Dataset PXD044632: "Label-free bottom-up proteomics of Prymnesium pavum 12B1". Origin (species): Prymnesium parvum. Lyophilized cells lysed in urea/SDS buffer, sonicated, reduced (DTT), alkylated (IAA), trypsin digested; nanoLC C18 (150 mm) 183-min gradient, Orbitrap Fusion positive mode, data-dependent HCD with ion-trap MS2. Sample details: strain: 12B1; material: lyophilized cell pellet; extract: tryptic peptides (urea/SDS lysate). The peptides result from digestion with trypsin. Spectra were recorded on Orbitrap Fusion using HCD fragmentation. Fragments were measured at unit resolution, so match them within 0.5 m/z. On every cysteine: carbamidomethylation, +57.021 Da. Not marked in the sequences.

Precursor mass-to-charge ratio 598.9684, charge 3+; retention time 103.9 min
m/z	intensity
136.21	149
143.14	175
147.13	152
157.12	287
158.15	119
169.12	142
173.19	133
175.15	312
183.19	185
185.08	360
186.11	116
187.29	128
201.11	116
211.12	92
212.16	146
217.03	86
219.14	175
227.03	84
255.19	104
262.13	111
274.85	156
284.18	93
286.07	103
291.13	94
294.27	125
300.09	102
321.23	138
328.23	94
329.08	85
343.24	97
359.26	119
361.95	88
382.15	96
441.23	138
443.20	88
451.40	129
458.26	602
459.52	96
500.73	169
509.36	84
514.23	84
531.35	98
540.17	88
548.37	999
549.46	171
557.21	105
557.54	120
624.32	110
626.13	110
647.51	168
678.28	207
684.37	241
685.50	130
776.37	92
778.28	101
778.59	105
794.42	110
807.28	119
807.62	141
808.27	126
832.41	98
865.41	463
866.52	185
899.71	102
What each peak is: y1+ +R (175.15), y3+ +IY (451.40), y4+ +P (548.37), y4++ (274.85), y5+ +V (647.51), y6+ +M (778.59), y7+ +S (865.41), b2+ +NP (212.16), b3+ +F (359.26), b4+ +V (458.26), b9++ (509.36), b11++ +MV (624.32), y1-H2O+ (157.12), y2-NH3+ (321.23), b4-NH3+ (441.23), imm(Y) (136.21), y4+ isotope (549.46), y7+ isotope (866.52)
Best hit: NPFVVCNVSMVPIYR
Match confidence: 0.99
Modifications: only the fixed ones
Calculated mass: 1793.8957 Da
Mass error: -6.9 ppm
Bond coverage: 9 of 14
Protein's organism: Prymnesium parvum
Precursor neutral mass: 1793.883 Da